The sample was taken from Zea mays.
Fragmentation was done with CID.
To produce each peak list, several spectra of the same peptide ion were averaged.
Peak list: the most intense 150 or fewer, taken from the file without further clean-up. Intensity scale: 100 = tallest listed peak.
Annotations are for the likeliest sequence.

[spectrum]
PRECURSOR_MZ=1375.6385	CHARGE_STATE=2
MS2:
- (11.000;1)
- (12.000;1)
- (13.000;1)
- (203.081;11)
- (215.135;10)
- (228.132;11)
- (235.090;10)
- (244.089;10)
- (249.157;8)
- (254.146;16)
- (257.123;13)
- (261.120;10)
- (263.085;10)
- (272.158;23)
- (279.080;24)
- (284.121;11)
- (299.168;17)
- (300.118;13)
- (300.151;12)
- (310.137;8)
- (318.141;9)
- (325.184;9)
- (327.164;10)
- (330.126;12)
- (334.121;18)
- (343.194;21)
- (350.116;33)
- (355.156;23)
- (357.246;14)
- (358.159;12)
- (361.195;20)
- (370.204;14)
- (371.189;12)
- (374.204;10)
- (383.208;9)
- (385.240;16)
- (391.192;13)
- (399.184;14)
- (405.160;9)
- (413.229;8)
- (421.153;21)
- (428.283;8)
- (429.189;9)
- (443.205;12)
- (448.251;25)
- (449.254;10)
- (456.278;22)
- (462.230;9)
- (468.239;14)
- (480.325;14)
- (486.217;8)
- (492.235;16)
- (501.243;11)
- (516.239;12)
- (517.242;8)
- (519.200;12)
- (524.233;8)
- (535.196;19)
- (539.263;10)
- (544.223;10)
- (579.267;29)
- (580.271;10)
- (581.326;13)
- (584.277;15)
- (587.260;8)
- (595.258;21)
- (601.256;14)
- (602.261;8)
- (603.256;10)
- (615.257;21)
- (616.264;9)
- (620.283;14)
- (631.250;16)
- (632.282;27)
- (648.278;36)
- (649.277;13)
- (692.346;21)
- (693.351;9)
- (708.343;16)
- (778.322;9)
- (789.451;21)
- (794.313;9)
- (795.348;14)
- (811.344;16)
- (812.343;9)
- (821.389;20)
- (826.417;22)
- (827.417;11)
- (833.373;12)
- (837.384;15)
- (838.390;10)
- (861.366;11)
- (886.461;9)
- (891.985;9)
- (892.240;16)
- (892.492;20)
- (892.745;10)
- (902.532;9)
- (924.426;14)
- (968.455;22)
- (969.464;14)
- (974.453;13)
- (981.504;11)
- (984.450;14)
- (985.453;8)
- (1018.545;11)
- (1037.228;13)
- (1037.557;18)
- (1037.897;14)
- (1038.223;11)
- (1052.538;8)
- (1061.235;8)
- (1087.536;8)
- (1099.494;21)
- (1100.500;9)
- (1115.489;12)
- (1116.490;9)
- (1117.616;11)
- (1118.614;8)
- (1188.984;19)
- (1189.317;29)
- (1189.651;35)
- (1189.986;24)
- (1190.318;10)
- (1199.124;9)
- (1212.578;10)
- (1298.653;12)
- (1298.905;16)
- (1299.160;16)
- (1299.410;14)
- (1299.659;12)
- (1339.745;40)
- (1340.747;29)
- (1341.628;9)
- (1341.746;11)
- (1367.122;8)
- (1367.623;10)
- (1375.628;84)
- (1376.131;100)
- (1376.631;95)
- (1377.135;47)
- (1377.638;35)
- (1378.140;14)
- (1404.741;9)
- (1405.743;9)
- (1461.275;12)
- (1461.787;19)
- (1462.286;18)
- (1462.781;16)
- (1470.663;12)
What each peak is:
361.195  y2+
492.235  y3+
579.267  y4+
692.346  y5+
821.389  y6+
968.455  y7+
1099.494  y8+
1212.578  y9+
1341.628  y10+
1470.663  y11+
279.080  b2+
350.116  b3+
421.153  b4+
535.196  b5+
648.278  b6+
811.344  b7+
924.426  b8+
584.277  b6-CH4SO+
631.250  b6-NH3+
794.313  b7-NH3+
620.283  a6+
1367.122  prec-NH3++
1375.628  prec++
257.123  internal AAN
299.168  internal ANL
370.204  internal AANL
371.189  internal QIE
391.192  internal NLY
405.160  internal SMW
462.230  internal ANLY
486.217  internal DQIE
580.271  y4+ iso1
649.277  b6+ iso1
693.351  y5+ iso1
812.343  b7+ iso1
969.464  y7+ iso1
1100.500  y8+ iso1
1367.623  prec-NH3++ iso1
1376.131  prec++ iso1
1376.631  prec++ iso2
1377.135  prec++ iso3
Best hit: M[Oxidation]MAANLYIDQIEELMFELSMWR 55%; else MM[Oxidation]AANLYIDQIEELMFELSMWR 45%
Protein: Phosphoenolpyruvate carboxylase 1 (PEP1, P04711)
Location: 313-334